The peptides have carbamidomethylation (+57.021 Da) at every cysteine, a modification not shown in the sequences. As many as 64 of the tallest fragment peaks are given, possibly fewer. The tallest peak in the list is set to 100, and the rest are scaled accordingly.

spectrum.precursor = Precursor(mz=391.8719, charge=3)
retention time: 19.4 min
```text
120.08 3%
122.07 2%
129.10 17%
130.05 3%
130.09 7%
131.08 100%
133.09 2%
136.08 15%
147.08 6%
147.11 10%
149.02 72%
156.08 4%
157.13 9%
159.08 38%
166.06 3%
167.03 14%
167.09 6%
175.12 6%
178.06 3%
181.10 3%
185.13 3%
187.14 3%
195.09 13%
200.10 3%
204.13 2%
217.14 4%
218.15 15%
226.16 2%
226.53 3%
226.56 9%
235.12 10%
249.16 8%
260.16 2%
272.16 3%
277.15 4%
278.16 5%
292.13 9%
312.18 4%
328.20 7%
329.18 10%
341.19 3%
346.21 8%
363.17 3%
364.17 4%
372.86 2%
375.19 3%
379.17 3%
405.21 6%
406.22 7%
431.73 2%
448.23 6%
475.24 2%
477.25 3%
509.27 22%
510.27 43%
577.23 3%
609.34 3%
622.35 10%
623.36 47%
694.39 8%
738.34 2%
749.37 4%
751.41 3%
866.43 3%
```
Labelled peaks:
147.11 → y1
694.39 → y5
751.41 → y6
866.43 → y7
372.86 → y9^3+
195.09 → b2
129.10 → y1-H2O
130.09 → y1-NH3
448.23 → b8-NH3^2+
167.09 → a2
136.08 → imm. Y
Peptide call: GHIDGYRIDK - leaning
Neutral mass: 1172.594 Da

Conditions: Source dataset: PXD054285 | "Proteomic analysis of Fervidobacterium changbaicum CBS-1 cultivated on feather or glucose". The sample derives from Fervidobacterium changbaicum. Bead-beating protein extraction, short SDS-PAGE migration, single band excision, cysteine alkylation, trypsin digestion; Exploris 480 data-dependent acquisition, label-free spectral counting. The sample: strain: CBS-1; genome: CP026721. Peptides were generated by digestion with trypsin. Instrument: Orbitrap Exploris 480.